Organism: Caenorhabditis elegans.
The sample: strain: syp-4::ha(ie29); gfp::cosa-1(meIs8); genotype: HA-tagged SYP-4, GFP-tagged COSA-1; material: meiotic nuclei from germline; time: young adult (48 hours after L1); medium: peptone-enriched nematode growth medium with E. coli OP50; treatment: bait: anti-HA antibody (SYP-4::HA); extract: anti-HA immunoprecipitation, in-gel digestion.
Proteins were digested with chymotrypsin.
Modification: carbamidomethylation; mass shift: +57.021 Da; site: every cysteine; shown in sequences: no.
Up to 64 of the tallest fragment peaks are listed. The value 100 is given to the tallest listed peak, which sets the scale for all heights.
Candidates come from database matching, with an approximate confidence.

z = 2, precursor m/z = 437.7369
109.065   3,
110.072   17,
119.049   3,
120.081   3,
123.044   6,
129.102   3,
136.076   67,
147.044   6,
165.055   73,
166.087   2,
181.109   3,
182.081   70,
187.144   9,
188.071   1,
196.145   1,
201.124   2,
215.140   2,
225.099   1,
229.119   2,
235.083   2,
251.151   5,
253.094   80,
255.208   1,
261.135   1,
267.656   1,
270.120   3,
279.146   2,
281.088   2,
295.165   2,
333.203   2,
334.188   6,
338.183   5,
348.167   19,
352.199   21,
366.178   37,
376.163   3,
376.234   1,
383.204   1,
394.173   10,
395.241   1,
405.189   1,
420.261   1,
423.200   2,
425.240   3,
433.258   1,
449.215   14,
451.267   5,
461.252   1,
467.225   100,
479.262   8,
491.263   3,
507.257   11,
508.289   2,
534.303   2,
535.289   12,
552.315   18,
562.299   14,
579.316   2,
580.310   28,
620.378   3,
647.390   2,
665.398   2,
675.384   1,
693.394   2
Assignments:
ion	m/z
y1	182.081
y2	295.165
b2	253.094
b3	366.178
b4	467.225
b5	580.310
b6	693.394
b2-H2O	235.083
b3-H2O	348.167
b4-H2O	449.215
b5-H2O	562.299
b6-H2O	675.384
a2	225.099
a3	338.183
a5	552.315
a6	665.398
internal LT-CO	187.144
internal DL-CO	201.124
internal LT	215.140
internal DL	229.119
imm(H)	110.072
imm(Y)	136.076
Best hit: HDLTLIY (0.75) or TIHDLLY (0.05)
The evidence is split between these peptides.
Neutral mass: 873.459 Da